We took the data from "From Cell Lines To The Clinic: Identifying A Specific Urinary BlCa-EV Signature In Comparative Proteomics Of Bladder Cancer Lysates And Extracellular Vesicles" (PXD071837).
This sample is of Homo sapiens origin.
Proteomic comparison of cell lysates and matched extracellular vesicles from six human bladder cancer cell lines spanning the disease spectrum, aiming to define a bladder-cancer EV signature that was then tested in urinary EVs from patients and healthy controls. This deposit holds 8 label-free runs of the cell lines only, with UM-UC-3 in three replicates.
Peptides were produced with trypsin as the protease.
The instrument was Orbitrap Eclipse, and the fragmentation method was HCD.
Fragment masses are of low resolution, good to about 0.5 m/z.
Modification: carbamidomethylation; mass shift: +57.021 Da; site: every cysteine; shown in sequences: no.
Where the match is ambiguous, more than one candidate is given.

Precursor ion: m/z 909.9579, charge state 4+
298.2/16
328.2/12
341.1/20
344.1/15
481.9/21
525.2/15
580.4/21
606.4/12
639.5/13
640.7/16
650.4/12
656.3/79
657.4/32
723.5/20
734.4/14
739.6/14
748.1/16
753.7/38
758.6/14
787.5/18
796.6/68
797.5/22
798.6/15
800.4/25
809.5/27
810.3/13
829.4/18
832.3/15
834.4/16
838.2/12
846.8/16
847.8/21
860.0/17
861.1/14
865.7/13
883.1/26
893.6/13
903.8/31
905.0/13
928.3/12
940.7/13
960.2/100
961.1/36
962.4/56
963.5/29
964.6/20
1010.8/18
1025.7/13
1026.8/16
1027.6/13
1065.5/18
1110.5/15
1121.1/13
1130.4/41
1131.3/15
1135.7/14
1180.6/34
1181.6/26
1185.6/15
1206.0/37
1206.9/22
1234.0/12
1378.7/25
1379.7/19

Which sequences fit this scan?
RSPLSDPPSQDPTPAATPETPPVISAVVHATDEEK - 99%

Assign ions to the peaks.
341.1 = b3, 639.5 = b12(2+), 640.7 = y18(3+), 656.3 = b6, 657.4 = b6 13C, 753.7 = y22(3+), 796.6 = y15(2+), 809.5 = b16(2+), 829.4 = y7, 860.0 = b17(2+), 928.3 = y8, 960.2 = y18(2+), 962.4 = y28(3+), 1010.8 = y19(2+), 1027.6 = y9, 1065.5 = b10, 1130.4 = y22(2+), 1180.6 = b11 or y23(2+), 1185.6 = y11, 1378.7 = b13, 1379.7 = b13 13C

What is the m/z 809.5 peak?
m/z 809.5 is identified as b16(2+), representing the first 16 residues (RSPLSDPPSQDPTPAA), charge 2+.

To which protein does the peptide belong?
Transforming acidic coiled-coil-containing protein 2 (TACC2, O95359), residues 2439 to 2473.